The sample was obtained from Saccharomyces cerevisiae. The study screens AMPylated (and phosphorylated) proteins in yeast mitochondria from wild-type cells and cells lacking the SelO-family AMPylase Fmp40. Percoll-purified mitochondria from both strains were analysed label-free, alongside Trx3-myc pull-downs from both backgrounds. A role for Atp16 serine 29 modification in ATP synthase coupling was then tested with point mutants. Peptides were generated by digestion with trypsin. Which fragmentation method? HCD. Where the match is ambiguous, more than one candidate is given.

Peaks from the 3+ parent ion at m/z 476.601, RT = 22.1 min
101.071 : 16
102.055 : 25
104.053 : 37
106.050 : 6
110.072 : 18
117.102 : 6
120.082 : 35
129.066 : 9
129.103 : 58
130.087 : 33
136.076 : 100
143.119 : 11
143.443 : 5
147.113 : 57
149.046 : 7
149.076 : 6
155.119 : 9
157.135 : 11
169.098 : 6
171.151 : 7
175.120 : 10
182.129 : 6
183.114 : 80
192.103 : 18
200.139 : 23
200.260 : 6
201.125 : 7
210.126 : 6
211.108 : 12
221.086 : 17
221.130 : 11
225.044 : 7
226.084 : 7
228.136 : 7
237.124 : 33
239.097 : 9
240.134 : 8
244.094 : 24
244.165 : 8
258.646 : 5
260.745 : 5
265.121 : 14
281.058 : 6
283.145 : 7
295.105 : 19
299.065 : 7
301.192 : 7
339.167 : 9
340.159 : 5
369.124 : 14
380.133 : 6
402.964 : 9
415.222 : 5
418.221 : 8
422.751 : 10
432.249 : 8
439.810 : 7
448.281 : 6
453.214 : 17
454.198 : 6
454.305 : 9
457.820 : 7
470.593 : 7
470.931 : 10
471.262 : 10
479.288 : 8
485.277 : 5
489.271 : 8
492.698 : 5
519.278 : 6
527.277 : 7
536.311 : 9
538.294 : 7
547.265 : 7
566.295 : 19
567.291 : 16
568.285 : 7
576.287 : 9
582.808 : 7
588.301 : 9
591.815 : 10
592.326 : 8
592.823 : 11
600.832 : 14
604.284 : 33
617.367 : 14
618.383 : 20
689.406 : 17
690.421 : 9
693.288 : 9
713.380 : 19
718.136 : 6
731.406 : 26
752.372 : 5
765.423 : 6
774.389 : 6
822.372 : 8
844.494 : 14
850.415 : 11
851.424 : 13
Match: QVENLLNKENVK, probability 99%
Modified residues: none
Molecular formula: C61H106N18O21
Monoisotopic mass: 1426.7780 Da
Species: Saccharomyces cerevisiae
Precursor neutral mass: 1426.781 Da
Fragment annotation: 147.113 -> y1 +K | 489.271 -> y4 +ENV | 617.367 -> y5 +K | 731.406 -> y6 +N | 844.494 -> y7 +L | 422.751 -> y7²⁺ | 479.288 -> y8²⁺ +L | 536.311 -> y9²⁺ +N | 600.832 -> y10²⁺ +E | 228.136 -> b2 +QV | 591.815 -> b10²⁺ | 129.103 -> y1-H2O | 130.087 -> y1-NH3 | 471.262 -> y4-H2O | 592.326 -> y10-NH3²⁺ | 210.126 -> b2-H2O | 211.108 -> b2-NH3 | 339.167 -> b3-H2O | 340.159 -> b3-NH3 | 453.214 -> b4-H2O | 454.198 -> b4-NH3 | 566.295 -> b5-H2O | 567.291 -> b5-NH3 | 582.808 -> b10-H2O²⁺ | 101.071 -> a1 | 200.139 -> a2 | 470.593 -> parent-H2O³⁺ | 470.931 -> parent-NH3³⁺ | 485.277 -> internal LNKE | 102.055 -> immonium E | 592.823 -> y10-NH3²⁺ isotope